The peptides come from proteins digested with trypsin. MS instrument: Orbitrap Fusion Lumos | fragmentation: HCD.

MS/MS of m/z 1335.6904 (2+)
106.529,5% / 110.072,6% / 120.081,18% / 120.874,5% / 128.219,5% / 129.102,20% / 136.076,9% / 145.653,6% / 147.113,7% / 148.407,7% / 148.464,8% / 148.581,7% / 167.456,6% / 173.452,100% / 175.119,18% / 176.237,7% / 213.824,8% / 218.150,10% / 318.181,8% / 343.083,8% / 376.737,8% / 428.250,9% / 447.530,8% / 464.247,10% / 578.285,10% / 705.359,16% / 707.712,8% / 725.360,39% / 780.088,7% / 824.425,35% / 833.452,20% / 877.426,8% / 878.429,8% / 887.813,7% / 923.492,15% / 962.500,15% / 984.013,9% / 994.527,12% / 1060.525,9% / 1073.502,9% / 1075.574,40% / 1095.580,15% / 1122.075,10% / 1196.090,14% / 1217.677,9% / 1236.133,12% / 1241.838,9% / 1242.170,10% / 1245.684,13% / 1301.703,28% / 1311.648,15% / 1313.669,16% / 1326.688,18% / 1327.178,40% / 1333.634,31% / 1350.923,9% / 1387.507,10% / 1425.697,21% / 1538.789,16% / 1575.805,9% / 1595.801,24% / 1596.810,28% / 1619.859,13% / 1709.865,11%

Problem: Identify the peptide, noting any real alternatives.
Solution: AKVENYKELGLNSETAVVFNTTSR, 99%

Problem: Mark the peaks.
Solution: 120.08 F immonium; 136.08 Y immonium; 175.12 y1; 428.25 b4; 464.25 y4; 578.29 y5; 705.36 b6; 725.36 y6; 824.43 y7; 833.45 b7; 923.49 y8; 962.50 b8; 994.53 y9; 1075.57 b9; 1095.58 y10; 1122.08 y20^2; 1236.13 y22^2; 1245.68 b11; 1311.65 y12; 1326.69 precursor-18^2; 1327.18 precursor-17^2; 1425.70 y13; 1538.79 y14; 1575.81 b14; 1595.80 y15; 1596.81 y15+i

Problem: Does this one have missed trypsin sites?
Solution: The sequence shows 2: after K2 and K7.

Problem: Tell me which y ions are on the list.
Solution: y1, y4, y5, y6, y7, y8, y9, y10, y12, y13, y14, y15, y20 and y22.

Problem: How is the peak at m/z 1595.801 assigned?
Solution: m/z 1595.801 is identified as y15, representing the last 15 residues (GLNSETAVVFNTTSR), charge 1+.

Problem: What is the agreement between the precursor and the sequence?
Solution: Expected m/z 1335.6903; deviation +0.1 ppm.